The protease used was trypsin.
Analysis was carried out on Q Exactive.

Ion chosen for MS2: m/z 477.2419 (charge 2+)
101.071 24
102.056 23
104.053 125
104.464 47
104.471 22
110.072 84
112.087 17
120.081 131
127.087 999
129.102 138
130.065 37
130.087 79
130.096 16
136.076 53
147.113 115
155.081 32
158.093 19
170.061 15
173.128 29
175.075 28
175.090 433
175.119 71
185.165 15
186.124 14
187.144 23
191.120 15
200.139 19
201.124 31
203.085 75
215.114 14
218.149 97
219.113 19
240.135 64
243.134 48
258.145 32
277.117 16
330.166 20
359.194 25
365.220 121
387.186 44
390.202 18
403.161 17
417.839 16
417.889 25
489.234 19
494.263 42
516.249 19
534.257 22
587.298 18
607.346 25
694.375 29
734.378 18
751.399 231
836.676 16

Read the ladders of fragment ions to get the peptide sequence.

Precursor m/z 477.2419 at 2+ works out to 952.469 Da neutral mass.

We read the y series from the C-terminus, starting from water plus a proton (19.018):
y1 147.113: +128.095 = K
y2 218.149: +71.036 = A
y3 365.220: +147.071 = F
y4 494.263: +129.043 = E
y5 607.346: +113.083 = L/I
y6 694.375: +87.029 = S
y7 751.399: +57.024 = G
Remaining mass between the last y ion and MH+: 202.08 = a gap that fits A + M, or D + S, or T + T (order open)

The steps fix <202.08>GSLEFAK, where a mass stands for residues that they leave open. Any L could be I.

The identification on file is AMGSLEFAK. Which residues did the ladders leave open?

The gap of 202.08 is AM, calculated 202.078.
The whole peptide comes to 952.469 Da, against 952.469 measured.

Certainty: 99%
Fragment annotation: 175.090 is a2; 751.399 is y7; 129.102 is y1-H2O; 120.081 is imm. F; 104.053 is imm. M; 365.220 is y3; 147.113 is y1; 218.149 is y2; 130.087 is y1-NH3; 203.085 is b2; 240.135 is int GSL-H2O; 243.134 is int LE; 387.186 is int GSLE; 494.263 is y4; 258.145 is int GSL; 201.124 is y2-NH3; 694.375 is y6; 607.346 is y5; 102.056 is imm. E; 330.166 is int SLE; 219.113 is int FA; 200.139 is y2-H2O; 734.378 is y7-NH3; 390.202 is int LEF; 277.117 is int EF; 191.120 is int FA-CO